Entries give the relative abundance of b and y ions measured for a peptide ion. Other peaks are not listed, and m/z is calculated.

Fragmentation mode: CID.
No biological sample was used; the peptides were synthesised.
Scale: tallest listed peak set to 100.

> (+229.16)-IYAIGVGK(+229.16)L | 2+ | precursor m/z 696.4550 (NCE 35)
343.254 42 b1
351.739 1 y5(2+)
408.281 1 y6(2+)
443.800 1 y7(2+)
489.360 10 y2
506.318 37 b2
525.331 6 y8(2+)
546.381 48 y3
577.355 82 b3
630.908 100 b8(2+)
645.450 32 y4
690.439 20 b4
702.471 45 y5
747.460 28 b5
815.555 41 y6
846.529 25 b6
886.592 37 y7
903.550 7 b7
1049.656 69 y8

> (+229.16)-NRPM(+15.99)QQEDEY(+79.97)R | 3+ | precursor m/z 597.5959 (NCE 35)
175.119 2 y1
250.661 2 b2(2+)
331.613 2 y4(2+)
372.705 4 b4(2+)
396.134 1 y5(2+)
418.149 53 y2
436.734 3 b5(2+)
460.163 1 y6(2+)
500.314 6 b2
500.763 6 b6(2+)
524.193 5 y7(2+)
547.191 25 y3
565.285 100 b7(2+)
622.798 36 b8(2+)
646.237 5 y9(2+)
662.218 11 y4
687.319 65 b9(2+)
744.402 2 b4
791.261 2 y5
808.834 9 b10(2+)
919.319 1 y6
1047.378 2 y7

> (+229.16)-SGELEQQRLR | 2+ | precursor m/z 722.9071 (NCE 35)
288.203 13 y2
317.202 10 b1
350.714 2 y5(2+)
374.224 9 b2
444.304 8 y3
471.778 17 y7(2+)
503.266 90 b3
536.299 3 y8(2+)
564.810 20 y9(2+)
572.363 9 y4
579.309 42 b8(2+)
616.350 39 b4
635.851 55 b9(2+)
700.421 89 y5
745.393 100 b5
829.464 8 y6
873.452 22 b6
942.548 46 y7
1001.510 16 b7
1071.591 3 y8
1128.612 7 y9
1157.611 19 b8
1270.695 40 b9

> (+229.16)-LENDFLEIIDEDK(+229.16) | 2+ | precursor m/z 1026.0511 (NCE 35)
343.254 5 b1
376.276 52 y1
472.297 19 b2
491.303 13 y2
586.340 8 b3
602.337 10 y8(2+)
620.345 59 y3
701.367 100 b4
735.372 28 y4
848.456 56 y5
961.540 67 y6
1090.583 81 y7
1203.667 61 y8
1316.730 27 b9
1350.735 82 y9
1431.757 69 b10
1465.762 12 y10
1560.799 9 b11
1579.805 15 y11
1675.826 56 b12
1708.848 11 y12

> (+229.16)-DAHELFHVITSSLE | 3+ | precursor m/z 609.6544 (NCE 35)
261.145 11 y2
341.672 2 b4(2+)
345.197 4 b1
348.177 4 y3
398.214 1 b5(2+)
435.209 4 y4
516.772 100 y9(2+)
536.256 11 y5
540.277 4 b7(2+)
553.293 2 b3
589.811 11 b8(2+)
646.353 32 b9(2+)
649.340 2 y6
696.877 16 b10(2+)
740.393 21 b11(2+)
741.883 5 y13(2+)
783.909 43 b12(2+)
840.451 84 b13(2+)

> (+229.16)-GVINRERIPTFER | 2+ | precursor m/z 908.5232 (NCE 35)
613.387 8 b4
649.330 8 y5
756.946 18 b11(2+)
762.414 10 y6
765.431 8 y12(2+)
769.488 12 b5
821.467 100 b12(2+)
898.531 8 b6
918.516 5 y7
1047.558 2 y8
1054.632 5 b7
1167.716 2 b8
1512.885 5 b11
1641.927 22 b12

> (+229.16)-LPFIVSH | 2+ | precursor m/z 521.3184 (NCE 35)
243.109 10 y2
342.177 50 y3
343.254 45 b1
440.307 10 b2
587.375 15 b3
699.382 35 y6
700.460 100 b4
799.528 20 b5
886.560 40 b6

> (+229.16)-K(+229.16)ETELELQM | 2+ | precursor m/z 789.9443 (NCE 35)
473.784 6 b4(2+)
530.326 8 b5(2+)
587.428 2 b1
594.847 47 b6(2+)
651.389 29 b7(2+)
715.419 100 b8(2+)
716.471 20 b2
762.370 4 y6
817.518 1 b3
946.561 3 b4
1059.645 3 b5
1188.688 8 b6
1301.772 9 b7

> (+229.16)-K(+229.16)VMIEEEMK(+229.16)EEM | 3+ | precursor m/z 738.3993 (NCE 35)
279.101 1 y2
294.218 12 b1(2+)
343.752 20 b2(2+)
408.144 4 y3
409.272 41 b3(2+)
448.725 1 y5(2+)
465.814 35 b4(2+)
530.335 73 b5(2+)
577.767 2 y7(2+)
587.428 13 b1
594.857 45 b6(2+)
642.288 10 y8(2+)
659.378 100 b7(2+)
686.497 17 b2
698.831 19 y9(2+)
724.898 22 b8(2+)
764.351 2 y10(2+)
765.401 26 y4
813.885 2 y11(2+)
817.537 14 b3
896.442 31 y5
903.527 23 b9(2+)
930.621 8 b4
968.049 14 b10(2+)
1025.484 34 y6
1032.570 10 b11(2+)
1059.664 8 b5
1154.527 18 y7
1188.706 5 b6
1283.570 17 y8
1317.749 10 b7
1396.654 7 y9
1448.789 4 b8
1527.694 4 y10
1626.763 2 y11

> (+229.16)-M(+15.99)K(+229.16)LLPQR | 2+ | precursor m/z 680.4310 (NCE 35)
303.178 1 y2
313.703 10 y5(2+)
377.206 7 b1
400.230 100 y3
480.819 20 b4(2+)
492.332 30 y6(2+)
513.314 25 y4
529.346 6 b5(2+)
593.375 43 b6(2+)
626.398 63 y5
734.464 8 b2
847.548 16 b3
960.632 90 b4
983.656 14 y6
1057.684 3 b5
1185.743 41 b6

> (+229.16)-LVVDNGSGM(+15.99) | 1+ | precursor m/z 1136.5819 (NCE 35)
343.254 6 b1
442.323 19 b2
541.391 22 b3
596.198 1 y6
656.418 100 b4
695.266 2 y7
770.461 20 b5
794.335 3 y8
827.482 13 b6
914.514 27 b7
971.536 37 b8

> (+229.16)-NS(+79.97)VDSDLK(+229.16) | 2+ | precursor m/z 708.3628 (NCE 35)
344.213 9 b1
346.213 1 y4(2+)
376.276 42 y1
403.727 2 y5(2+)
489.360 100 y2
511.211 10 b2
536.760 4 y7(2+)
604.387 12 y3
610.280 20 b3
691.419 90 y4
725.307 27 b4
806.446 33 y5
812.339 5 b5
905.514 37 y6
927.366 39 b6
1040.450 11 b7
1072.512 6 y7

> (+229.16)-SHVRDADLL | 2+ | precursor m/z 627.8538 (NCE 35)
317.202 1 b1
355.219 3 b4(2+)
412.732 21 b5(2+)
448.251 3 b6(2+)
454.261 4 b2
469.756 5 y8(2+)
505.764 100 b7(2+)
553.330 4 b3
562.307 14 b8(2+)
702.378 1 y6
801.446 1 y7
938.505 2 y8